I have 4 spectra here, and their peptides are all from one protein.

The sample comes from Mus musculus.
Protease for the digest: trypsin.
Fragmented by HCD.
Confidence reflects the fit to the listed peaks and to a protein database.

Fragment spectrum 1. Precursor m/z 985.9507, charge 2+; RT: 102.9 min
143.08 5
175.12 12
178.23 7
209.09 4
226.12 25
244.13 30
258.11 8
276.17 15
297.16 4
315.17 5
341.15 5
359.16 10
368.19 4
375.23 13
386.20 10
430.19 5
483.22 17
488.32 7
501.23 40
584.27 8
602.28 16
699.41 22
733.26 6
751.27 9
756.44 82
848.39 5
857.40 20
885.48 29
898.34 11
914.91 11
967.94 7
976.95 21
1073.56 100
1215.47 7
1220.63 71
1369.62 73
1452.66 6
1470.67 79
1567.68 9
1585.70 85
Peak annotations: 175.12 y1 | 276.17 y2 | 375.23 y3 | 488.32 y4 | 699.41 y6 | 756.44 y7 | 885.48 y8 | 1073.56 y10 | 1220.63 y11 | 1369.62 y12 | 1470.67 y13 | 1585.70 y14 | 857.40 y15++ | 914.91 y16++ | 143.08 b2 | 258.11 b3 | 386.20 b4 | 501.23 b5 | 602.28 b6 | 751.27 b7 | 898.34 b8 | 1215.47 b11 | 1452.66 y13-H2O | 1567.68 y14-H2O | 848.39 y15-H2O++ | 368.19 b4-H2O | 483.22 b5-H2O | 584.27 b6-H2O | 733.26 b7-H2O | 976.95 parent-H2O++ | 244.13 int. DK | 315.17 int. ADK | 359.16 int. DKD | 430.19 int. ADKD
Shortlist: {"AADKDTC[+45.9877]FSTEGPNLVTR": "99%"}

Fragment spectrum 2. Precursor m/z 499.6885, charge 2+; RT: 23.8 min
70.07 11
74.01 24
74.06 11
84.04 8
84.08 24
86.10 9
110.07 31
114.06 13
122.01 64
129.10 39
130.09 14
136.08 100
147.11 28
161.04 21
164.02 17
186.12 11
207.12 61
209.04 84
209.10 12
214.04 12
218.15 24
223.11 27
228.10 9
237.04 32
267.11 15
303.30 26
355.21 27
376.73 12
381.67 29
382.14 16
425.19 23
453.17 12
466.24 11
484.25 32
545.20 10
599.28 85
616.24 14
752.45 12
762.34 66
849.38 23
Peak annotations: 147.11 y1 | 218.15 y2 | 355.21 y3 | 484.25 y4 | 599.28 y5 | 762.34 y6 | 381.67 y6++ | 849.38 y7 | 425.19 y7++ | 237.04 b2 | 129.10 y1-H2O | 130.09 y1-NH3 | 466.24 y4-H2O | 122.01 a1 | 209.04 a2 | 209.10 int. HA | 267.11 int. EH | 382.14 int. DEH | 453.17 int. DEHA | 545.20 int. YDEH | 84.04 imm. E-H2O | 84.08 imm. K-NH3 | 110.07 imm. H | 136.08 imm. Y
Shortlist: {"C[+45.9877]SYDEHAK": "99%"}

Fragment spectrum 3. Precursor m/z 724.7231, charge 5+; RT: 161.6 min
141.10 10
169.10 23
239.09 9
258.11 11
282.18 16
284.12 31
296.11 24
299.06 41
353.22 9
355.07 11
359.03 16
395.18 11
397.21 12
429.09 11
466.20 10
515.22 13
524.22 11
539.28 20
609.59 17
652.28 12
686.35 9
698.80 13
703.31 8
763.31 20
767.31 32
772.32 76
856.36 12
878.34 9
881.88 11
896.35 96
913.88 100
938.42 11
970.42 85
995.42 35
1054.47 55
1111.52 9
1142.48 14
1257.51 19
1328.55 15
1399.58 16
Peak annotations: 296.11 y2 | 395.18 y3 | 524.22 y4 | 652.28 y5 | 767.31 y6 | 896.35 y7 | 995.42 y8 | 1142.48 y9 | 1257.51 y10 | 1328.55 y11 | 1399.58 y12 | 698.80 b12++ | 466.20 b12+++ | 772.32 b13++ | 515.22 b13+++ | 856.36 b15++ | 913.88 b16++ | 609.59 b16+++ | 970.42 b17++ | 1054.47 b19++ | 703.31 b19+++ | 878.34 y7-H2O | 763.31 b13-H2O++ | 141.10 int. PA-CO | 169.10 int. PA | 258.11 int. QE | 282.18 int. LPA | 284.12 int. PAD | 353.22 int. PAIA | 397.21 int. PADL | 539.28 int. PAIAAD
Shortlist: {"KAHC[+45.9877]LSEVEHDTM[+15.9949]PADLPAIAADFVEDQEVC[+45.9877]K": "99%"}

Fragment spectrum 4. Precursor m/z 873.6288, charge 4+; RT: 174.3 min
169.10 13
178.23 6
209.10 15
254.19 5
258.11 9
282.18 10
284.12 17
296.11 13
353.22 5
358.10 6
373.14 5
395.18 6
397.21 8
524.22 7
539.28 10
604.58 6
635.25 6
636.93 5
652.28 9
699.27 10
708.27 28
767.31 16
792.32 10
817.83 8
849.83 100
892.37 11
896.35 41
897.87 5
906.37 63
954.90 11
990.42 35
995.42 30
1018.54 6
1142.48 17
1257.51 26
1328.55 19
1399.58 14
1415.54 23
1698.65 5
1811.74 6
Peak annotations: 296.11 y2 | 395.18 y3 | 524.22 y4 | 652.28 y5 | 767.31 y6 | 896.35 y7 | 995.42 y8 | 1142.48 y9 | 1257.51 y10 | 1328.55 y11 | 1399.58 y12 | 209.10 b2 | 358.10 b3 | 1415.54 b12 | 708.27 b12++ | 792.32 b14++ | 1698.65 b15 | 849.83 b15++ | 1811.74 b16 | 906.37 b16++ | 604.58 b16+++ | 954.90 b17++ | 636.93 b17+++ | 990.42 b18++ | 635.25 y5-NH3 | 699.27 b12-H2O++ | 169.10 int. PA | 258.11 int. QE | 282.18 int. LPA | 284.12 int. PAD | 353.22 int. PAIA | 373.14 int. EDQ | 397.21 int. PADL | 539.28 int. PAIAAD
Shortlist: {"AHC[+45.9877]LSEVEHDTM[+15.9949]PADLPAIAADFVEDQEVC[+45.9877]K": "99%"}

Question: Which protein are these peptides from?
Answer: Albumin (Alb, P07724).

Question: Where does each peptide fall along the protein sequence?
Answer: CSYDEHAK (58-65), KAHCLSEVEHDTMPADLPAIAADFVEDQEVCK (310-341), AHCLSEVEHDTMPADLPAIAADFVEDQEVCK (311-341), AADKDTCFSTEGPNLVTR (585-602).

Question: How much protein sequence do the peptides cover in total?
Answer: 10% (58 of 608 residues).